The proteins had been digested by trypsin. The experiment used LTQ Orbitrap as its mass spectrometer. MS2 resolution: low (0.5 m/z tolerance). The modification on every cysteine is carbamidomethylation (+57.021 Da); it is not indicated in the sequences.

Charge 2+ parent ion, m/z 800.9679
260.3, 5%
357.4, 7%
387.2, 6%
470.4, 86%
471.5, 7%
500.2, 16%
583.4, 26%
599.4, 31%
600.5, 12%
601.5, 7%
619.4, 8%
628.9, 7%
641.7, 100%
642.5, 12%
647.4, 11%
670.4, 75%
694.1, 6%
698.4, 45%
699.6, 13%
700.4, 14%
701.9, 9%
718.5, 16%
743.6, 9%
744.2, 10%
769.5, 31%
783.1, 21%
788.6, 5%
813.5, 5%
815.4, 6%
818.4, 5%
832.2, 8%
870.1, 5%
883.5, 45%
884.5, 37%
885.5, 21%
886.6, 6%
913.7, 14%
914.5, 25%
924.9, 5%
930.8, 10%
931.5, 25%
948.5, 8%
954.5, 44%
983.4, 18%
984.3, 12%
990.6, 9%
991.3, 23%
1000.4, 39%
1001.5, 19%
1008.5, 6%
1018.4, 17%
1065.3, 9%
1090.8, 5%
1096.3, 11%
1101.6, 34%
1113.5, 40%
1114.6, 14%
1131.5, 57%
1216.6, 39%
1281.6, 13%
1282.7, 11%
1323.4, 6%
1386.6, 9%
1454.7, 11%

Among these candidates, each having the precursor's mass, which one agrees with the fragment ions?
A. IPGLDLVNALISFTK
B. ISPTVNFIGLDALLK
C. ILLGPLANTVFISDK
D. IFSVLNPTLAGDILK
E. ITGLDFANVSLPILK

Candidate E.

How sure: near certain
Assignments: 260.3 (y(2)) | 470.4 (y(4)) | 471.5 (y(4) M+1) | 500.2 (b(5)) | 583.4 (y(5)) | 619.4 (a(6)) | 647.4 (b(6)) | 670.4 (y(6)) | 694.1 (y(13)++) | 700.4 (b(7)-H2O) | 718.5 (b(7)) | 769.5 (y(7)) | 815.4 (b(8)-NH3) | 832.2 (b(8)) | 883.5 (y(8)) | 914.5 (b(9)-NH3) | 931.5 (b(9)) | 954.5 (y(9)) | 990.6 (a(10)) | 1000.4 (b(10)-H2O) | 1018.4 (b(10)) | 1101.6 (y(10)) | 1113.5 (b(11)-H2O) | 1131.5 (b(11)) | 1216.6 (y(11)) | 1386.6 (y(13)) | 1454.7 (b(14))